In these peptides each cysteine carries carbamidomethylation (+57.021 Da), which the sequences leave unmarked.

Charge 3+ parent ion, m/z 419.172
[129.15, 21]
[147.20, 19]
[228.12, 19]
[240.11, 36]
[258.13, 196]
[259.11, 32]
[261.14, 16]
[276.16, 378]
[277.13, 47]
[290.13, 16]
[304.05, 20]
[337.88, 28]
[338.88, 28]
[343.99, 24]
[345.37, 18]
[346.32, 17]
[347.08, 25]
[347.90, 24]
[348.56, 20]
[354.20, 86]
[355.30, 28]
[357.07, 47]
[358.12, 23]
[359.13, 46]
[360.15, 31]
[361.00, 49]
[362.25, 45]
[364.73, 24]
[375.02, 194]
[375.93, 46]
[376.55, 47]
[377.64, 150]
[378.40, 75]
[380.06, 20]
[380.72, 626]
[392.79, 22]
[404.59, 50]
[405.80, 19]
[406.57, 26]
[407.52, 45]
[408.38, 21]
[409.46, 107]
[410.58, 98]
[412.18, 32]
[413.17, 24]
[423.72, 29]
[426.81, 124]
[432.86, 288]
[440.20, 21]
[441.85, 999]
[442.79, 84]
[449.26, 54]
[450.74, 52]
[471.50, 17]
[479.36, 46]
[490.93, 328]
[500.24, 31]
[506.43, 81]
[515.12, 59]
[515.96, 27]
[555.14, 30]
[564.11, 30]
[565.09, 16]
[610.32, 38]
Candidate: KPESNS[Phospho]CPEK
Est. probability: 75%
Other candidates: KPES[Phospho]NSCPEK (20%)
Annotated peaks under the best match: y2-H2O+ 258.13; y2+ 276.16; b8-H3PO4++ 441.85; b8++ 490.93; b9-H3PO4++ 506.43

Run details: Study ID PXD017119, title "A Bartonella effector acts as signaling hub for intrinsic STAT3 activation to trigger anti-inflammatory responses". The sample was sourced from Mus musculus. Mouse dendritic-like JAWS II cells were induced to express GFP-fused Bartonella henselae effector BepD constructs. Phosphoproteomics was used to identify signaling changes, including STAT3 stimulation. Reduction/alkylation, Lys-C and trypsin digestion, C18 desalting, TiO2 phosphopeptide enrichment, LC-MS/MS on LTQ Orbitrap Elite. Sample conditions: strain: JAWS II; extract: TiO2 phosphopeptide enrichment. Instrument | LTQ Orbitrap Elite. Fragment masses are of low resolution, good to about 0.5 m/z.